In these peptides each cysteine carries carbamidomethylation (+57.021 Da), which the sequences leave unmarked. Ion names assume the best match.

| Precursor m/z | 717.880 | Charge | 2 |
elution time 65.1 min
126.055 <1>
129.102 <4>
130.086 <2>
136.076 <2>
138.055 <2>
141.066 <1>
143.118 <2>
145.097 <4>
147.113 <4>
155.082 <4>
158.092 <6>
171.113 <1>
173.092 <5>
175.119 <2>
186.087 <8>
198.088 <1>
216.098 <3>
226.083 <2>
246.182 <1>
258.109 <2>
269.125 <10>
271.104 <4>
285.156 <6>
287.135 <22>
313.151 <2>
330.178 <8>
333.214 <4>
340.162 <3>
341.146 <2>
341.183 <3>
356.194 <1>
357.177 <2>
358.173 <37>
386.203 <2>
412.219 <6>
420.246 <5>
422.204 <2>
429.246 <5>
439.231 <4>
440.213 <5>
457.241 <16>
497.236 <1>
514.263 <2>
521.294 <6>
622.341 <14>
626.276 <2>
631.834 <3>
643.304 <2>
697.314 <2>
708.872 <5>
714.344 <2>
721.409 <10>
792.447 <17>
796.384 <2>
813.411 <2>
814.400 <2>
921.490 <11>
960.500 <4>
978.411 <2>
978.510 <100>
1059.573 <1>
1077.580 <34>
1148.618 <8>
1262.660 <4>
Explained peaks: 129.102 y1-H2O, 130.086 y1-NH3, 143.118 AV-CO internal, 145.097 a2, 147.113 y1, 155.082 b2-H2O, 158.092 NA-CO internal, 171.113 AV internal, 173.092 b2, 186.087 NA internal, 198.088 TN-H2O internal, 216.098 TN internal, 246.182 y2, 258.109 GEA internal, 269.125 b3-H2O, 285.156 NAV internal, 287.135 b3, 330.178 a4, 333.214 y3, 340.162 b4-H2O, 341.146 b4-NH3, 357.177 AVGE internal, 358.173 b4, 386.203 TNAV internal, 420.246 y4, 429.246 a5, 439.231 b5-H2O, 440.213 b5-NH3, 457.241 b5, 497.236 b6-NH3, 514.263 b6, 521.294 y5, 622.341 y6, 626.276 b7-NH3, 631.834 y13²⁺, 643.304 b7, 697.314 b8-NH3, 708.872 p-H2O²⁺, 714.344 b8, 721.409 y7, 792.447 y8, 796.384 b9-NH3, 813.411 b9, 921.490 y9, 960.500 y10-H2O, 978.510 y10, 1059.573 y11-H2O, 1077.580 y11, 1148.618 y12, 1262.660 y13
Hits:
- ATNAVGEAVTTSSVK | 99%
Modified residues: none | Calculated mass: 1433.7362 Da | Matched intensity: 93% | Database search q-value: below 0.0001 | Source protein: KETTIN (Bmkettin, Q8T103) | Position in protein: 2055-2069 | Observed mass: 1433.745 Da | Residues whose order the peaks leave open: A1-T2

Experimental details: Sampled organism(s): Bombyx mori. Conditions of this sample: extract: HILIC glycopeptide enrichment, trypsin in-solution digest. Enzyme used for proteolysis: trypsin. Instrument: Q Exactive HF (fragmentation by HCD).